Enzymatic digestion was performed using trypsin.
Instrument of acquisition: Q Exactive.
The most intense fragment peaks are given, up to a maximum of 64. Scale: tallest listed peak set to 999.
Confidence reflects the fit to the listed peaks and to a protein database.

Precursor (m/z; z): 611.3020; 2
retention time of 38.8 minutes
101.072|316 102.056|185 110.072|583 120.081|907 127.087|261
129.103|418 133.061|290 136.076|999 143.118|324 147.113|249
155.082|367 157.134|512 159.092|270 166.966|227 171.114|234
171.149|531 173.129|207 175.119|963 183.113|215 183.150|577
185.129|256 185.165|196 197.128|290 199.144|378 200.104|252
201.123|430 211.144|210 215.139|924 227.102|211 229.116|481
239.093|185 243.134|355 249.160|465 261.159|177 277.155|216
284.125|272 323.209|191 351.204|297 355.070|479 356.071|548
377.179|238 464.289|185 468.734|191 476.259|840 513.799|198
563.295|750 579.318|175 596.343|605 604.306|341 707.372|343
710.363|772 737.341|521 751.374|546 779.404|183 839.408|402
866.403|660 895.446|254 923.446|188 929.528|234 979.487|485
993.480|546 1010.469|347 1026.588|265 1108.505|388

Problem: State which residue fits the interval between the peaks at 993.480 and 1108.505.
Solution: The two peaks differ by 115.025; this matches aspartate (D), residue mass 115.027.

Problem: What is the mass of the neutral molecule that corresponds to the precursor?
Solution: Result 1220.589 Da; calc: (m/z − 1.00728) × 2.

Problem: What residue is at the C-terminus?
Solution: R = arginine.

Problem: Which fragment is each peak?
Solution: 175.119 (y1), 476.259 (y4), 563.295 (y5), 710.363 (y6), 839.408 (y7), 468.734 (y8++), 993.480 (y9), 1108.505 (y10), 229.116 (b2), 201.123 (a2), 284.125 (int. GPE), 102.056 (imm(E)), 120.081 (imm(F))

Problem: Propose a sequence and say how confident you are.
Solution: IDGPEFSPFGR
Estimated confidence: confident, 99%

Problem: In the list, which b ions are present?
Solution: b2.